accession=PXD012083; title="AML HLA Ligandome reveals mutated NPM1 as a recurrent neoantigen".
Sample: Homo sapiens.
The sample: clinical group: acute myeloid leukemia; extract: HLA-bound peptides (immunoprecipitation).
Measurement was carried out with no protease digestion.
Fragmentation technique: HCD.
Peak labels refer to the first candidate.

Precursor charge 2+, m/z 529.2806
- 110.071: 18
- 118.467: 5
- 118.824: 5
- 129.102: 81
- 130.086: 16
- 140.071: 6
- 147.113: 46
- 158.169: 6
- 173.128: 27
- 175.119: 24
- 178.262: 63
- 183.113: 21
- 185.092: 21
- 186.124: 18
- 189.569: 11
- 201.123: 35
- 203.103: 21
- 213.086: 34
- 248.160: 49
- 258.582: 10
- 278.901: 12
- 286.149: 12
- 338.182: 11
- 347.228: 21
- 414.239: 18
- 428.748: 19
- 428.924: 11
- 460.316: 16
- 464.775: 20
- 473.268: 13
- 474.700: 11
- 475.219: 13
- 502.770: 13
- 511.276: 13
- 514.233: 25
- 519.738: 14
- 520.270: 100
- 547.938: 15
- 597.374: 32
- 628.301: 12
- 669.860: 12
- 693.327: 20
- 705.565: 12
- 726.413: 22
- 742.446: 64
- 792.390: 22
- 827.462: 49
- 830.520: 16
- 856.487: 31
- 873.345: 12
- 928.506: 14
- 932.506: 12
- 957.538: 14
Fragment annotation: 147.113 is y1+; 248.160 is y2+; 347.228 is y3+; 460.316 is y4+; 597.374 is y5+; 726.413 is y6+; 827.462 is y7+; 414.239 is y7++; 928.506 is y8+; 129.102 is y1-H2O+; 130.086 is y1-NH3+; 213.086 is b2-H2O+; 693.327 is b6-H2O+; 792.390 is b7-H2O+; 203.103 is a2+; 520.270 is p-H2O++; 173.128 is int. VT-CO; 183.113 is int. VT-H2O; 201.123 is int. VT; 110.071 is immonium H
Peptide: ETTEHLVTK - firm
PTMs: none
Formula: C45H76N12O17
Calculated monoisotopic mass: 1056.5451 Da
Precursor error: +1.4 ppm
Protein match: Kinesin-like protein KIF11 (KIF11, P52732)
Location: 1037-1045
Species: Homo sapiens
Neutral mass: 1056.547 Da